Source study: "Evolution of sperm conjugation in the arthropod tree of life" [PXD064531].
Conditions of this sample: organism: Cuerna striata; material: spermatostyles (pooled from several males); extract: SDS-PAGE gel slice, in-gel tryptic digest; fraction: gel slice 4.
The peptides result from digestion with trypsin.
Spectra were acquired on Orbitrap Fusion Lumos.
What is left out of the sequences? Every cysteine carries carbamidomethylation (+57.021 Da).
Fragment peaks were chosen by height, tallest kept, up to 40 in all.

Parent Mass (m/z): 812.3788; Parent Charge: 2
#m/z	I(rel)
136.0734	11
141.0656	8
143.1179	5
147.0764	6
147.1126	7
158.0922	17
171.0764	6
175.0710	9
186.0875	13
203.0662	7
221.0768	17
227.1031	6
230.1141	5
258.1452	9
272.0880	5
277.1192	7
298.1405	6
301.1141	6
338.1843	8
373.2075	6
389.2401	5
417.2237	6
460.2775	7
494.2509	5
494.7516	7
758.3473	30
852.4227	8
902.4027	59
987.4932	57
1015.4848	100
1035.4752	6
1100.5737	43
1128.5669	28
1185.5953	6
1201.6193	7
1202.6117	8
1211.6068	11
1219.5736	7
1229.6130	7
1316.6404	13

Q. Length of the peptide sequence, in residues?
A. Length: 15 residues.

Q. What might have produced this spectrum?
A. YPRPEDSGLLTSSSD (99%)

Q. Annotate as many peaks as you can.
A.
mz,ion
136.0734,Imm-Y
147.0764,internal SS-CO
175.0710,internal SS
203.0662,y(2)-H2O
221.0768,y(2)
227.1031,internal PE
258.1452,internal SGL
417.2237,b(3)
758.3473,b(6)
902.4027,b(8)
987.4932,a(9)
1015.4848,b(9)
1100.5737,a(10)
1128.5669,b(10)
1201.6193,a(11)
1211.6068,b(11)-H2O
1229.6130,b(11)
1316.6404,b(12)

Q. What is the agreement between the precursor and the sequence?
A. The error is +0.4 ppm, given a calculated m/z of 812.3785.